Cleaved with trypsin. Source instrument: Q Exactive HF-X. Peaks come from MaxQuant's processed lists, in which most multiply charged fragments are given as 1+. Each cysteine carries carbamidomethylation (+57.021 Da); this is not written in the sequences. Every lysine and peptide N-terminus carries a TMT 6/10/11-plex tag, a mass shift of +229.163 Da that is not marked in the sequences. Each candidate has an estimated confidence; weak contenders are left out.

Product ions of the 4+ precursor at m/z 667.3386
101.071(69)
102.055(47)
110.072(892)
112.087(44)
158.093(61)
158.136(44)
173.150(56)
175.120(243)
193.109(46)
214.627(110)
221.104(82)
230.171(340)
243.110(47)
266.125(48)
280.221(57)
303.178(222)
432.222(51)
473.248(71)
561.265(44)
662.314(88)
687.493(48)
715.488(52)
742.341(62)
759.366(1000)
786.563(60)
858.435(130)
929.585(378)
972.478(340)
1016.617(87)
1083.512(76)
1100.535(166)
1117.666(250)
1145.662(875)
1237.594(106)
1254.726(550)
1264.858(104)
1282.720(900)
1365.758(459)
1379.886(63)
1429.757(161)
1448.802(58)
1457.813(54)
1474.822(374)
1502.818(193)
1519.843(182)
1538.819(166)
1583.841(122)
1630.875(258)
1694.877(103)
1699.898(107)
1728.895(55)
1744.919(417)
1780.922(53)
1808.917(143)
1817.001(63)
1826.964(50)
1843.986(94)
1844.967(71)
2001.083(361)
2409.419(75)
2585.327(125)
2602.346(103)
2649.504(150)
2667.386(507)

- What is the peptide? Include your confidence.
  1. KQVDSEHM[Oxidation]HQNVPTEEQR, probability 99%

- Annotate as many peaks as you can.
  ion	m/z
y1	175.120
y2	303.178
y3	432.222
y4	561.265
y5	662.314
y6	759.366
y7	858.435
y8	972.478
y9	1100.535
y10	1237.594
b2	715.488
b4	929.585
b5	1016.617
b6	1145.662
b7	1282.720
b8	1429.757
b10	1694.877
b11	1808.917
y1-NH3	158.093
y6-NH3	742.341
y9-NH3	1083.512
b8-CH4SO	1365.758
b9-CH4SO	1502.818
b10-CH4SO	1630.875
b11-CH4SO	1744.919
b12-CH4SO	1843.986
a2	687.493
a3	786.563
a6	1117.666
a7	1254.726
a11	1780.922
QN internal	243.110
HQ internal	266.125
immonium Q	101.071
immonium E	102.055
immonium H	110.072
immonium R-NH3	112.087
tag ion	230.171

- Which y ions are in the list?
  y1, y2, y3, y4, y5, y6, y7, y8, y9 and y10.